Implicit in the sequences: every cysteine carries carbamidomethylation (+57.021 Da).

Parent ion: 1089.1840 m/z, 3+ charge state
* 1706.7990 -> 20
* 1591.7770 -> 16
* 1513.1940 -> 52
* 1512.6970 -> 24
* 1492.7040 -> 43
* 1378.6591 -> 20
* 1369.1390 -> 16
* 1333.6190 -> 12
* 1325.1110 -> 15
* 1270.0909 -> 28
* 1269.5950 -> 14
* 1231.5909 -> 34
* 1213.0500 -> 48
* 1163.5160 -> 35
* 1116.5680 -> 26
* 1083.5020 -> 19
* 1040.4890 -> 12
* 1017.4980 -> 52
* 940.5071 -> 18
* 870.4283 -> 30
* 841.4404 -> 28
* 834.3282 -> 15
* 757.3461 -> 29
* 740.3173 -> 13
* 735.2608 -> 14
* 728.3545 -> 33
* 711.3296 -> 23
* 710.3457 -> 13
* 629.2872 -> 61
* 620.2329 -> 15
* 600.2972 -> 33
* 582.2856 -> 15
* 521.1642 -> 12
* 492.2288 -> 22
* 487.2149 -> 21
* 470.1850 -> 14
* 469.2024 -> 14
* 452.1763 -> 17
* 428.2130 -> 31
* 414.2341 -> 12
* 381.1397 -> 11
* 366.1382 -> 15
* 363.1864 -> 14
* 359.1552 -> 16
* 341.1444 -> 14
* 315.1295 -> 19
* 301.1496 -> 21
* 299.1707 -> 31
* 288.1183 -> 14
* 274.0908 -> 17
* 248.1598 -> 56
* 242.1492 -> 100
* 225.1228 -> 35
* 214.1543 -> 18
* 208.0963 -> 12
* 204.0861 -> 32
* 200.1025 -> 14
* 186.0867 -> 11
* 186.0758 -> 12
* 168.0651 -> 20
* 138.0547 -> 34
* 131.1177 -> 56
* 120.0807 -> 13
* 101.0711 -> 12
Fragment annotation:
101.0711  Imm-Q
120.0807  Imm-F
186.0867  QG internal
200.1025  AQ internal
214.1543  a(2)
225.1228  b(2)-NH3
242.1492  b(2)
248.1598  y(2)
288.1183  GET internal
299.1707  b(3)
301.1496  TAQ internal
315.1295  QGE internal
359.1552  GETA internal
363.1864  y(3)
414.2341  TAQI internal
428.2130  b(4)
492.2288  y(4)
582.2856  b(6)-H2O
600.2972  b(6)
629.2872  y(5)
710.3457  b(7)-H2O
711.3296  b(7)-NH3
728.3545  b(7)
740.3173  y(6)-NH3
757.3461  y(6)
841.4404  b(8)
870.4283  y(7)
940.5071  b(9)
1017.4980  y(8)
1083.5020  y(19)(2+)
1116.5680  y(9)
1163.5160  y(20)(2+)
1213.0500  y(21)(2+)
1231.5909  y(10)
1269.5950  y(22)(2+)
1270.0909  y(22)(2+) 13C
1325.1110  y(23)-NH3(2+)
1333.6190  y(23)(2+)
1369.1390  y(24)(2+)
1378.6591  y(11)
1492.7040  y(12)
1512.6970  y(27)(2+)
1513.1940  y(27)(2+) 13C
1591.7770  y(13)
1706.7990  y(14)
Best match: IQGETAQIVCSASDVDVNFDVFLQHEDTK - secure
Molecular formula: C140H217N37O51S
Theoretical neutral mass: 3264.5245 Da
Bond coverage: 22 of 28
Protein's organism: Equus caballus
Neutral mass: 3264.530 Da
Order not shown by the fragments: I1-Q2, S11-V15, T28-K29

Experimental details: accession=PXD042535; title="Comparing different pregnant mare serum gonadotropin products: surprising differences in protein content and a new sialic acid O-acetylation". The biological source of the sample is Equus caballus. Proteins were proteolysed with trypsin. Note that the instrument was Q Exactive.